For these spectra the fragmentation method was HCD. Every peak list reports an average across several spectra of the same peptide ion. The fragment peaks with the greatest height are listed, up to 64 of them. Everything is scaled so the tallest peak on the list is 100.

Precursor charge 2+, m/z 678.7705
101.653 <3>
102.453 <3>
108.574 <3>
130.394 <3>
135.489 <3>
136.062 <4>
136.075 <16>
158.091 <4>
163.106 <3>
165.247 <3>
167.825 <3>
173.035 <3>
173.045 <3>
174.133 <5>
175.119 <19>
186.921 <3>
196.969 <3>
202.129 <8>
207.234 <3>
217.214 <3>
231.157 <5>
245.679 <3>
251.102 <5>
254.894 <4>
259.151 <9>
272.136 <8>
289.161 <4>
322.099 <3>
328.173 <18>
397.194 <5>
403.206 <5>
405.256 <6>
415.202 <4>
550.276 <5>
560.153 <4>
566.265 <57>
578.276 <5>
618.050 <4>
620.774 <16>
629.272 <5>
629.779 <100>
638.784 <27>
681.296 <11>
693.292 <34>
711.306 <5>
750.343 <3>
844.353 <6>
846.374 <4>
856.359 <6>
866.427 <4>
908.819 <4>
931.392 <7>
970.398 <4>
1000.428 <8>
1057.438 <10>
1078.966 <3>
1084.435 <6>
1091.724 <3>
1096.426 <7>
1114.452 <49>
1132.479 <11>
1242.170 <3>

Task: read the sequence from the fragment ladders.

The 2+ precursor ion, m/z 678.7705, has neutral mass 1355.526 Da.

y ions read from the C-terminal end; the starting point is water plus a proton (19.018):
y1 175.119: +156.101 = R
y2 289.161: +114.042 = N
y3 403.206: +114.045 = N
y4 566.265: +163.059 = Y
y5 681.296: +115.031 = D
y6 844.353: +163.057 = Y
y7 931.392: +87.039 = S
The gap from the last y ion to the whole peptide (MH+) is 425.14, which corresponds to an unassigned stretch

b ladder, starting at 1.007 for a proton, read from the N-terminus:
b1 202.129: +201.122 = G with the terminal +144.10
b2 259.151: +57.022 = G

The complement of y 931.392 lies 167.00 from b 259.151: S(+79.97)

The peptide in the match is [iTRAQ4plex]-GGS[Phospho]SYDYNNR, at 1355.527 Da by calculation.

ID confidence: 0.98
What each peak is:
136.075,Imm-Y
158.091,y1-NH3
174.133,a1
175.119,y1
202.129,b1
231.157,a2
251.102,internal-SY
259.151,b2
272.136,y2-NH3
289.161,y2
328.173,b3-H3PO4
403.206,y3
415.202,b4-H3PO4
566.265,y4
578.276,b5-H3PO4
629.779,prec-H3PO4 2+
681.296,y5
693.292,b6-H3PO4
844.353,y6
856.359,b7-H3PO4
931.392,y7
970.398,b8-H3PO4
1000.428,y8-H3PO4
1057.438,y9-H3PO4
1084.435,b9-H3PO4